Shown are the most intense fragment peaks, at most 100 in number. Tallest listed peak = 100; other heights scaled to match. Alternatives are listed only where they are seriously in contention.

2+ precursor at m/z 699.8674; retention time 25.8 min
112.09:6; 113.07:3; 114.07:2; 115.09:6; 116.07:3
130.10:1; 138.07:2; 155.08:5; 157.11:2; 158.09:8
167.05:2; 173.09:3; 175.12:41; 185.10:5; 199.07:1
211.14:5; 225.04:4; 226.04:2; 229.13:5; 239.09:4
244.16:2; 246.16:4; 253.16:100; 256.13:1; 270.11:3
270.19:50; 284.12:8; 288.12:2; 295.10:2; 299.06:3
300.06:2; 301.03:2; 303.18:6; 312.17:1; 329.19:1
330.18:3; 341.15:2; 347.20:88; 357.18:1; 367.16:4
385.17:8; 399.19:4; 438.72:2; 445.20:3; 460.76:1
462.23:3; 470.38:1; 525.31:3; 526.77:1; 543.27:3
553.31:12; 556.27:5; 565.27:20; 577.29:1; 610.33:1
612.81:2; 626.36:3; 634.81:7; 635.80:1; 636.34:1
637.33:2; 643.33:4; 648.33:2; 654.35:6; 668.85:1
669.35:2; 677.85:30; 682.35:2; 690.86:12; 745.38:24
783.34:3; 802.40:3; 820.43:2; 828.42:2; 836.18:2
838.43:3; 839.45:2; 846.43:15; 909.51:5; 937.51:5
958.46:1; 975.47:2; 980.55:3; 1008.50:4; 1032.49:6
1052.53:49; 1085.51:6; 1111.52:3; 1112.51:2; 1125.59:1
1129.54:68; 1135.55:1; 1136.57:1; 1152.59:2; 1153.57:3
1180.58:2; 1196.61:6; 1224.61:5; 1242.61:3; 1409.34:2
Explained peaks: 112.09 imm R-17 | 155.08 int. PG | 157.11 y1-18 | 158.09 y1-17 | 173.09 int. TA | 175.12 y1 | 229.13 y2-17 | 246.16 y2 | 253.16 b2-17 | 270.11 int. GET-18 | 270.19 b2 | 284.12 int. PGE | 288.12 int. GET | 329.19 y3-18 | 330.18 y3-17 | 347.20 y3 | 385.17 int. PGET | 399.19 int. PSVD | 445.20 y4-17 | 462.23 y4 | 525.31 a5 | 526.77 b10^2 | 553.31 b5 | 556.27 y11-18^2 | 565.27 y11^2 | 577.29 b11^2 | 612.81 b12^2 | 626.36 a6 | 634.81 y12-17^2 | 636.34 b6-18 | 637.33 b6-17 | 643.33 y12^2 | 648.33 y6 | 654.35 b6 | 690.86 p-18^2 | 745.38 y7 | 820.43 b8-18 | 828.42 y8-18 | 846.43 y8 | 909.51 a9 | 937.51 b9 | 975.47 y9 | 1032.49 y10 | 1052.53 b10 | 1111.52 y11-18 | 1112.51 y11-17 | 1125.59 a11 | 1129.54 y11 | 1153.57 b11 | 1224.61 b12
Top hit: LRPGETPSVDTAR - almost certain
Formula: C58H99N19O21; Backbone bonds with an ion: 11 of 12; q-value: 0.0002; Source protein: DNA-directed RNA polymerase subunit beta (rpoB, A0A0K2GAJ6); Position in protein: 377-389; Observed mass: 1397.720 Da; Residues the ladder does not order: S8-V9

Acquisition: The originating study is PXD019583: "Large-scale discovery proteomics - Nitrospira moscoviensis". In terms of species, the sample is from Nitrospira moscoviensis. The sample: run type: fraction series; strain: M-1; genome: NZ_CP011801.1; material: cells; medium: NOB mineral salts medium with nitrite; setting: membrane bioreactor, steady state; extract: soluble protein fraction, high pH reversed-phase fractionated; fraction: high pH fraction 3. Proteins were proteolysed with trypsin. Acquisition instrument: Q Exactive.